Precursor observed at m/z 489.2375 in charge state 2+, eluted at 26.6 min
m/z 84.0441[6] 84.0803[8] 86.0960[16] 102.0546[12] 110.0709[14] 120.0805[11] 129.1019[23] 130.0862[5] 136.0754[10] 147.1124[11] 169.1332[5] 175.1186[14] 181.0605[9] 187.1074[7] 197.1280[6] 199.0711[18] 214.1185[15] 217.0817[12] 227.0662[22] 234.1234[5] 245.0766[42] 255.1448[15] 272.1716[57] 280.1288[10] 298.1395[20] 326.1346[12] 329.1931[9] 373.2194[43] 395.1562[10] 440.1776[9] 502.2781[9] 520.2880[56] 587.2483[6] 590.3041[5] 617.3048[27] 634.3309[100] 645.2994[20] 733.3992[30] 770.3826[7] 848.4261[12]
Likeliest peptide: EDVNFTPR
Conf.: confident
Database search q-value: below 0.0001; Residues whose order the peaks leave open: none
Explained peaks: 175.12 y1 +R, 272.17 y2 +P, 373.22 y3 +T, 520.29 y4 +F, 634.33 y5 +N, 733.40 y6 +V, 848.43 y7 +D, 245.08 b2 +ED, 255.14 y2-NH3, 502.28 y4-H2O, 617.30 y5-NH3, 227.07 b2-H2O, 326.13 b3-H2O, 440.18 b4-H2O, 587.25 b5-H2O, 102.05 a1, 217.08 a2, 214.12 internal-VN, 84.04 Imm-E-H2O, 120.08 Imm-F

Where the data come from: This one is from Prevotella intermedia ATCC 25611 = DSM 20706. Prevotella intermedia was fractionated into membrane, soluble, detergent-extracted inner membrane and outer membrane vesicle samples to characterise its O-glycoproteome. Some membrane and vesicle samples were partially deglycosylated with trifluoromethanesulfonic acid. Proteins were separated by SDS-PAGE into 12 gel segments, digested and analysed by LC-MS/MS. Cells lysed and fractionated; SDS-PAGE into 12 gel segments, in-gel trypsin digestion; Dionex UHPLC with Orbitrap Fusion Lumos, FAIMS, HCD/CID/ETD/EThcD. Sample details: strain: ATCC 25611. The peptides result from digestion with trypsin. The instrument in this experiment was Orbitrap Fusion Lumos.